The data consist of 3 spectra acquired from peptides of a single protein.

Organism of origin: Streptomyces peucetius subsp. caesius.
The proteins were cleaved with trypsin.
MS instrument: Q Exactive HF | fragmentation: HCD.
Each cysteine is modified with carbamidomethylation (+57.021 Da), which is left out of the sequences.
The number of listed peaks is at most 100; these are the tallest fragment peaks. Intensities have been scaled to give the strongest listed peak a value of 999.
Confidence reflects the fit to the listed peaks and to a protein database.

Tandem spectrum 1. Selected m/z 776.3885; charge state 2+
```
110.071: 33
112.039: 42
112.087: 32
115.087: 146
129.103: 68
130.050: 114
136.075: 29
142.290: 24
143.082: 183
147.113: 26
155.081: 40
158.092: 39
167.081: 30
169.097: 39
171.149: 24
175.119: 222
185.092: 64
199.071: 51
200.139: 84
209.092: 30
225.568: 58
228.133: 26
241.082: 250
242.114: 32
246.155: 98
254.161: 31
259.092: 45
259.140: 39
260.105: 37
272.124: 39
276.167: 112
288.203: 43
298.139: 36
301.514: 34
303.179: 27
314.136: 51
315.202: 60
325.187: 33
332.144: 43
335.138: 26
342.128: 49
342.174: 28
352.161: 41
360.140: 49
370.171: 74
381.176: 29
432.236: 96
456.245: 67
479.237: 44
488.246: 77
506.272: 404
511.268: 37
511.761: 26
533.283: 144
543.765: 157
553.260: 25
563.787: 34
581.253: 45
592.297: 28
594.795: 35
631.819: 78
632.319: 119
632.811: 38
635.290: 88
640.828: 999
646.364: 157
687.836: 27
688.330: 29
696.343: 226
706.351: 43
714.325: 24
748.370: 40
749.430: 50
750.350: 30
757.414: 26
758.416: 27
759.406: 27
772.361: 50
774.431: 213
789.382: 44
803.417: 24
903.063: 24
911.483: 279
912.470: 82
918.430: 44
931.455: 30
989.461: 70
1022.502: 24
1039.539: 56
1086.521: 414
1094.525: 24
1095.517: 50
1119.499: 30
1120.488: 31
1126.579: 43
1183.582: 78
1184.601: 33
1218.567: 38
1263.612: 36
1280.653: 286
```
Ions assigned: y1 (175.119); y2 (246.155); y3 (432.236); y4 (533.283); y5 (646.364); y6 (774.431); y7 (911.483); y7++ (456.245); y8 (1039.539); y9 (1126.579); y9++ (563.787); y10 (1183.582); y10++ (592.297); y11 (1280.653); y11++ (640.828); b2 (143.082); b3 (272.124); y1-NH3 (158.092); y8-NH3 (1022.502); y8-H2O++ (511.268); y8-NH3++ (511.761); y11-NH3 (1263.612); y11-H2O++ (631.819); y11-NH3++ (632.319); y12-H2O++ (696.343); a2 (115.087); internal PG (155.081); internal PGS (242.114); internal AEP (298.139); internal PGSQ (370.171); internal PGSQHQ (635.290); imm. H (110.071); imm. R-NH3 (112.087)
Candidate peptides:
#1 AAEPGSQHQLTWAR, 99%

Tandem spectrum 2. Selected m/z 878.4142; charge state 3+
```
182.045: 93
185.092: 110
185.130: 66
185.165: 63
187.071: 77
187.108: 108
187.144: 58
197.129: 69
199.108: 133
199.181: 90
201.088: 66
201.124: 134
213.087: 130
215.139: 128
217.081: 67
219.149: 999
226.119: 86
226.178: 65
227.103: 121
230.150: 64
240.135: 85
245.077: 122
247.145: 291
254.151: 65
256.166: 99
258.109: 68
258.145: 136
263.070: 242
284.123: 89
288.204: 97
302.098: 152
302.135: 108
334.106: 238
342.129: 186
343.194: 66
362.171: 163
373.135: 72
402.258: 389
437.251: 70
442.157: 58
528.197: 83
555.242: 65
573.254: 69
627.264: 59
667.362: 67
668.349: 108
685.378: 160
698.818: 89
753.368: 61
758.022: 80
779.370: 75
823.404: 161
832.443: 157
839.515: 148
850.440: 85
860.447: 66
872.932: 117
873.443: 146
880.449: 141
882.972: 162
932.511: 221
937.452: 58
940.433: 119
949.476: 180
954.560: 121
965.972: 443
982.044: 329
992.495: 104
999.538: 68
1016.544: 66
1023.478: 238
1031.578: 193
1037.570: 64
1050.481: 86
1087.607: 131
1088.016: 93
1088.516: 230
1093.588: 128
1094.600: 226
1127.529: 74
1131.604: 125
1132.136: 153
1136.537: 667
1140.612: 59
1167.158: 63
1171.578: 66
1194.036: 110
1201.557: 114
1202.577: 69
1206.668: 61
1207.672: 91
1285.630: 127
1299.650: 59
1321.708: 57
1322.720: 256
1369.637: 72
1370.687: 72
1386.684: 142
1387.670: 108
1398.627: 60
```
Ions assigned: y3 (402.258); y6 (685.378); y6++ (343.194); y11 (1369.637); y13++ (823.404); y14++ (872.932); y15++ (937.452); y16++ (965.972); y17++ (1023.478); y18++ (1088.016); y19++ (1136.537); y19+++ (758.022); y20++ (1194.036); b2 (247.145); b3 (362.171); y6-H2O (667.362); y6-NH3 (668.349); y9-NH3 (1088.516); y19-H2O++ (1127.529); a2 (219.149); internal ADA (258.109); internal PAD (284.123); internal EDG (302.098); internal DPE (342.129); internal PEDGE (528.197); internal PEDGEV (627.264)
Candidate peptides:
#1 FVDPEDGEVYLYTQYEPADARR, 99%

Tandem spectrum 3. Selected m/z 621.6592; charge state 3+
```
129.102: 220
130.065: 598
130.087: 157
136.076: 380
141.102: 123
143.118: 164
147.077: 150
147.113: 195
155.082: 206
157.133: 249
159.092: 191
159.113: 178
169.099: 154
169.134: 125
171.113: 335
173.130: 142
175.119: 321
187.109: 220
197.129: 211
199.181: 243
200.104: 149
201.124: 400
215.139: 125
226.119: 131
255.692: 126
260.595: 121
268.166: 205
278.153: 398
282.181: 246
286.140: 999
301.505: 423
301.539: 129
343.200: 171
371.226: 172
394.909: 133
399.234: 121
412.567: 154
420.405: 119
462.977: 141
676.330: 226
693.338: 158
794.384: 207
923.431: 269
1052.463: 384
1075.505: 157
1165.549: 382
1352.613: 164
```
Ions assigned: y1 (147.113); y2 (278.153); y6 (693.338); y7 (794.384); y8 (923.431); y9 (1052.463); y10 (1165.549); y12++ (676.330); b2 (171.113); b3 (286.140); y1-H2O (129.102); y1-NH3 (130.087); a2 (143.118)
Candidate peptides:
#1 LGDLLSVLEETSGRDMK, 99%

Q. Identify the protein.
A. Aminopeptidase N (pepN, A0ABY6I5E3).

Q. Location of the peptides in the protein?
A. FVDPEDGEVYLYTQYEPADARR (121-142), LGDLLSVLEETSGRDMK (432-448), AAEPGSQHQLTWAR (643-656).

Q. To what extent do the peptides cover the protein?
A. Together they cover 53 out of 853 residues (6%).